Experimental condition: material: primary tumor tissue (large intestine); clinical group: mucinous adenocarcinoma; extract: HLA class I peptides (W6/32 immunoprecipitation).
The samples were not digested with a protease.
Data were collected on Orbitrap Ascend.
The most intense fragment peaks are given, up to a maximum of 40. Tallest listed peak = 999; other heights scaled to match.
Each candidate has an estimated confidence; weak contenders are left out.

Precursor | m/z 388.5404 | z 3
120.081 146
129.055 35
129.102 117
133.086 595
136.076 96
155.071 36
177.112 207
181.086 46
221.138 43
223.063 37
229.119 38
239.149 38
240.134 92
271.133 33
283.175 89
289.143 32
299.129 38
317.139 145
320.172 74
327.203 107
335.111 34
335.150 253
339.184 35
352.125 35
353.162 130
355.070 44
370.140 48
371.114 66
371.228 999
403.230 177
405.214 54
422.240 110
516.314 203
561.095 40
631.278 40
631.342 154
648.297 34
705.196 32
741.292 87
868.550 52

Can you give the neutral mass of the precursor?
M = (m/z − 1.00728) × 3 = 1162.599 Da.

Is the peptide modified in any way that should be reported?
None.

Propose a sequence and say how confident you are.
{"KEFQDLREV": 0.99}

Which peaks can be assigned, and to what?
403.23,y3
516.31,y4
631.34,y5
405.21,b3
648.30,b5
229.12,y2-H2O
240.13,b2-H2O
631.28,b5-NH3
120.08,imm. F

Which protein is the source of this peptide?
mRNA export factor GLE1 (GLE1, Q53GS7), residues 182 to 190.

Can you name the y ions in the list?
y3, y4 and y5.

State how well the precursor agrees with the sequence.
Theory gives m/z 388.5400; the error is then +1.0 ppm.